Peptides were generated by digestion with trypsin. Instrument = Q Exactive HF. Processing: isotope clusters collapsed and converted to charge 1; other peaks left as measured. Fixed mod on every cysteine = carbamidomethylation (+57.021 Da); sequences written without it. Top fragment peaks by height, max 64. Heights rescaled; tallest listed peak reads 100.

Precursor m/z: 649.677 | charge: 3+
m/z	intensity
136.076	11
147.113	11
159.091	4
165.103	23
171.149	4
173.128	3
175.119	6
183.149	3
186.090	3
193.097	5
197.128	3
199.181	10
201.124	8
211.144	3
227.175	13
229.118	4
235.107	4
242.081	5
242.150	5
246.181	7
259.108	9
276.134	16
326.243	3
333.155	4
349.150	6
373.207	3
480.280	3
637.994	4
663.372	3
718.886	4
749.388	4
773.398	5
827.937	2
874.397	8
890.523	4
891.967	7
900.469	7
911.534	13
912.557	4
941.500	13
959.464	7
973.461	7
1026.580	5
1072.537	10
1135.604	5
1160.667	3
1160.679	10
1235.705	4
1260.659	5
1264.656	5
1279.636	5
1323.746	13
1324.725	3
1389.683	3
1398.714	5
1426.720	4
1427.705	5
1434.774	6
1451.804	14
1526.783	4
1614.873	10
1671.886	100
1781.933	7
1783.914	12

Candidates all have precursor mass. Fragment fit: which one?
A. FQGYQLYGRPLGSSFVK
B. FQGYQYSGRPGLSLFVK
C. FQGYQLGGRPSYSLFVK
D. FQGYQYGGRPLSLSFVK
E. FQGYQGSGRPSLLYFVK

FQGYQYGGRPLSLSFVK, choice D. Matching the b and y ions to the spectrum gives 11 for A, 11 for B, 10 for C, 13 for D and 10 for E.

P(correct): 99%
Matched peaks:
ion	m/z
y15	1671.886
b2	276.134
y13	1451.804
y12	1323.746
immonium Y	136.076
y1	147.113
y11	1160.679
y14	1614.873
b2-NH3	259.108
int(LS)	201.124
y2	246.181
y16 2+	900.469
y16-H2O	1781.933
int(QGY)	349.150
y13-NH3	1434.774
b3	333.155
y8	890.523
int(SF)	235.107
int(PL-CO)	183.149
y3 2+	197.128
y4	480.280
int(LS-CO)	173.128
int(PL)	211.144
y6-NH3	663.372
y15-NH3 2+	827.937